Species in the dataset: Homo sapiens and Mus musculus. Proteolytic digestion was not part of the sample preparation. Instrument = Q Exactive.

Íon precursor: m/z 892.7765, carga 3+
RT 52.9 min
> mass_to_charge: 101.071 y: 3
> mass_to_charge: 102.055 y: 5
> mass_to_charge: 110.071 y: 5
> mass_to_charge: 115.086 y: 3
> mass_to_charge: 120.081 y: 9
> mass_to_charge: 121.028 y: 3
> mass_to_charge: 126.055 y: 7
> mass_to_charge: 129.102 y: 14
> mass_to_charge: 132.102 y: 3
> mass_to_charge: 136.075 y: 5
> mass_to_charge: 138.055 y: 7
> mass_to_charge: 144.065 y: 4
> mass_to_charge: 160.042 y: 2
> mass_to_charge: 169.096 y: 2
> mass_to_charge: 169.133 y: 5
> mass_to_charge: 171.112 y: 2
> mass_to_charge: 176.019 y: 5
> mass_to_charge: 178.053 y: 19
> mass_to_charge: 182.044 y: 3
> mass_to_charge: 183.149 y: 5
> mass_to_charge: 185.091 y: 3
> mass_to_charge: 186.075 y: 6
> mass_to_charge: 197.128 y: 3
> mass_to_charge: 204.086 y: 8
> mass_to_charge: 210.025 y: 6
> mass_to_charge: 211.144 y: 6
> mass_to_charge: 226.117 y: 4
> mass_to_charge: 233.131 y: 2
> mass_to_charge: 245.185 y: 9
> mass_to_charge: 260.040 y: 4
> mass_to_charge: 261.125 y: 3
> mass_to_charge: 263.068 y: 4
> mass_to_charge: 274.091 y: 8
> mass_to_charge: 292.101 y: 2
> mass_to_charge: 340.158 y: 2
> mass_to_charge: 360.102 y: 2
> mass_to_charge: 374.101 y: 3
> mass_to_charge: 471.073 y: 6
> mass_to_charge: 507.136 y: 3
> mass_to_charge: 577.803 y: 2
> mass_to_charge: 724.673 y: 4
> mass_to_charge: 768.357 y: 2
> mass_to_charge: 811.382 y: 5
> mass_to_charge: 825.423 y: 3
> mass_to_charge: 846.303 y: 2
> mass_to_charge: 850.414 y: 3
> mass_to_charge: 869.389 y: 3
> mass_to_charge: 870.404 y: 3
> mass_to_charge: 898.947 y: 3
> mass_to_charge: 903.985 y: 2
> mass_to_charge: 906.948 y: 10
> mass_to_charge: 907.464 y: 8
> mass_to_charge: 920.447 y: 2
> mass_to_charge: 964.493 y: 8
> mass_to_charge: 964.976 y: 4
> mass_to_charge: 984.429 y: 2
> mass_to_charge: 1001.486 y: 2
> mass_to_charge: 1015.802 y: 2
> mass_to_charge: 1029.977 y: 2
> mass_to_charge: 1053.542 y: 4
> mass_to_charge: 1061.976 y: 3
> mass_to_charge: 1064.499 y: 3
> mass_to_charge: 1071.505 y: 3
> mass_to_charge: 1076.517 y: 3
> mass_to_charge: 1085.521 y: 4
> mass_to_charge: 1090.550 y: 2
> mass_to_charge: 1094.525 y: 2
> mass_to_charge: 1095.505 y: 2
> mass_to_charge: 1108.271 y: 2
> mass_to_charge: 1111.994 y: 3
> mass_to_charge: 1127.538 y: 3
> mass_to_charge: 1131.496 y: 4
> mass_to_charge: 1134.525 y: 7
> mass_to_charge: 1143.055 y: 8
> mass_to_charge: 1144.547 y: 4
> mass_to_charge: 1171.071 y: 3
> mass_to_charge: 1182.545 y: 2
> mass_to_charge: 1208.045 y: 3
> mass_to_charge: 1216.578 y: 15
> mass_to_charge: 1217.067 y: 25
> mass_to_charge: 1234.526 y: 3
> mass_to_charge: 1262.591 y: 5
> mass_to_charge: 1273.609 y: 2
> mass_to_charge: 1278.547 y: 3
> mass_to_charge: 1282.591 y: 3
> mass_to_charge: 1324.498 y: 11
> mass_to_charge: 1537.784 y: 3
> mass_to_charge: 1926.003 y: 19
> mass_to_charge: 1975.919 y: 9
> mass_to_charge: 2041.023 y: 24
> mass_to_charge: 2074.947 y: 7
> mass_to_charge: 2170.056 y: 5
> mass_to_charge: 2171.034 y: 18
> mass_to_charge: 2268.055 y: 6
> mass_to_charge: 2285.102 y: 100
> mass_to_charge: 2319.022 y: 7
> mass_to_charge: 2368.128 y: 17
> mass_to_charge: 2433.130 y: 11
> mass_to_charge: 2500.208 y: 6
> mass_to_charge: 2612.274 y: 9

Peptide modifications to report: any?
Yes, the peptide has oxidation on M21.

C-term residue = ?
Leucine or isoleucine (L/I)

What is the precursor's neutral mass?
2675.308 Da; that is (m/z − 1.00728) times 3.

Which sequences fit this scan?
1) IPVGSLKNEDTPNRQYLDEDM[Oxidation]LL | 99%

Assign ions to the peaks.
132.10 = y1, 245.19 = y2, 211.14 = b2, 1053.54 = b10, 577.80 = b11++, 825.42 = b15++, 906.95 = b16++, 1926.00 = b17, 2041.02 = b18, 2170.06 = b19, 1085.52 = b19++, 2285.10 = b20, 1143.06 = b20++, 1216.58 = b21++, 1273.61 = y22-NH3++, 1076.52 = b19-H2O++, 2268.06 = b20-NH3, 1134.53 = b20-NH3++, 2368.13 = b21-CH4SO, 1208.05 = b21-NH3++, 183.15 = a2, 360.10 = internal DED, 507.14 = internal DEDM[Oxidation], 101.07 = Imm-Q, 102.06 = Imm-E, 136.08 = Imm-Y

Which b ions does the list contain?
b2, b10, b11, b15, b16, b17, b18, b19, b20 and b21.

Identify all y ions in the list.
y1 and y2.